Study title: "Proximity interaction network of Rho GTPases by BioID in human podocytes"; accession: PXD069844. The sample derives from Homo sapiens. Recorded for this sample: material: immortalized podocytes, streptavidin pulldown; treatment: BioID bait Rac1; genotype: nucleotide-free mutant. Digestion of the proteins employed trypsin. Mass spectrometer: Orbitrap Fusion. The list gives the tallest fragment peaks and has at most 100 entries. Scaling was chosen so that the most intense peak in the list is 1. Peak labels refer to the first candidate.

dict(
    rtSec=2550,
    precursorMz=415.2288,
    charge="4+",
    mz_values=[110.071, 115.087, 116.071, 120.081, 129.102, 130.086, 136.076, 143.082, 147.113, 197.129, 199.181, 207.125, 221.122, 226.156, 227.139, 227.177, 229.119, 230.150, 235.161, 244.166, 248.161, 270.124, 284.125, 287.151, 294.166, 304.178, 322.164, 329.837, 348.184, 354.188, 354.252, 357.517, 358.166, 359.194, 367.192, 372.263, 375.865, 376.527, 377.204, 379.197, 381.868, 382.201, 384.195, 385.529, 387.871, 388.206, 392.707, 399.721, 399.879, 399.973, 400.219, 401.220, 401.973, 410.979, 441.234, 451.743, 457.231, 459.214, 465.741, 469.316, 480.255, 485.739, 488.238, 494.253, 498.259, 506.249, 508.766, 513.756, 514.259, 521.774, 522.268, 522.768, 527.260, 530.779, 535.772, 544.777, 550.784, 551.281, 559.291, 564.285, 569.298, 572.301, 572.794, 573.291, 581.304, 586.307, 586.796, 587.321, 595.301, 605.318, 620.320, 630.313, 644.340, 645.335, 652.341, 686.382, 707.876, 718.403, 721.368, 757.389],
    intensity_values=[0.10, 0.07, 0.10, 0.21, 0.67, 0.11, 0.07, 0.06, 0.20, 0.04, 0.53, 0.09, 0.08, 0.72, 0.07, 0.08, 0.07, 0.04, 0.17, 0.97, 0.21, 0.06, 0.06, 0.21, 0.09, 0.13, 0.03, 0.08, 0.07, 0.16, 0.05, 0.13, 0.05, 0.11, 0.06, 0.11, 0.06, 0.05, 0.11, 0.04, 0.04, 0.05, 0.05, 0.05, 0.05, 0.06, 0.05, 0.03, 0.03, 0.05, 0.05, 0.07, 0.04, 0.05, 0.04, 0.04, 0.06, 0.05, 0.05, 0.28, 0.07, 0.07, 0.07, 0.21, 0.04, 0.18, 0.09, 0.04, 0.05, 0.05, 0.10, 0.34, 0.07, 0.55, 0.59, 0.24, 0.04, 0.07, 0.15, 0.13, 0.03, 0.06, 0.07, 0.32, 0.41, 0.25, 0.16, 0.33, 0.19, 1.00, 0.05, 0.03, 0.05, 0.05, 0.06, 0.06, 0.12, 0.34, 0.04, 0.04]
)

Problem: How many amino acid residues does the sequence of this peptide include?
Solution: 14 residues.

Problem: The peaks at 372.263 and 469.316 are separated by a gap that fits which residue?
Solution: Here the gap is 97.053, a match for proline (P) with its residue mass of 97.053.

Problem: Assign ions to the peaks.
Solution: 244.166 y2; 226.156 y2-H2O; 129.102 y1-H2O; 535.772 b9-H2O^2+; 469.316 y4; 544.777 b9^2+; 120.081 F immonium; 494.253 b8^2+; 287.151 b2-NH3; 147.113 y1; 595.301 b10^2+; 235.161 y4^2+; 304.178 b2; 707.876 b12^2+; 130.086 y1-NH3; 372.263 y3; 110.071 H immonium; 221.122 b3^2+; 329.837 b8^3+; 480.255 b4-H2O; 227.139 y2-NH3; 401.220 b6^2+; 485.739 b8-NH3^2+; 457.231 b7-NH3^2+; 392.707 b6-NH3^2+; 465.741 b7^2+; 410.979 p-NH3^4+; 354.252 y3-H2O; 645.335 b5; 498.259 b4; 441.234 b3

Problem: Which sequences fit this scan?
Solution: FRHGFREGTTPKPK [confident]